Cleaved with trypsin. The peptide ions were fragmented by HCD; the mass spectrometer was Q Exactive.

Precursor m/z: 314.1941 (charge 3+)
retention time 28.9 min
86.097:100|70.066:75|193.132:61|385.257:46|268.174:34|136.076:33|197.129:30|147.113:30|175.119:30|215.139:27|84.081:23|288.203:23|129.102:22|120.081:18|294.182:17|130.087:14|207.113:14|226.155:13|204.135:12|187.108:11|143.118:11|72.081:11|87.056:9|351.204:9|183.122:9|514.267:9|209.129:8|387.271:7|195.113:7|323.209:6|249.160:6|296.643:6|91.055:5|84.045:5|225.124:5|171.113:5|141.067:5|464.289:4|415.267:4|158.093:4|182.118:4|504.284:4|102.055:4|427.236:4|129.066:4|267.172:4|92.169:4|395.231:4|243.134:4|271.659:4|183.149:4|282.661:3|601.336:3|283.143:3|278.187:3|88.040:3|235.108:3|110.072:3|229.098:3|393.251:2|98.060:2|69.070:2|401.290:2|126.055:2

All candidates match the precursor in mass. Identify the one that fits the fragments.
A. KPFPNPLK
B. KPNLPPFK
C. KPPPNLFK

C

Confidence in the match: very high, 99%
Annotated peaks: immonium L/I (86.097), immonium P (70.066), y1 (147.113), immonium K-NH3 (84.081), y1-H2O (129.102), immonium F (120.081), y2 (294.182), y1-NH3 (130.087), b2 (226.155), y3++ (204.135), immonium N (87.056), b2-NH3 (209.129), b3 (323.209), y4-NH3 (504.284), y5-NH3 (601.336)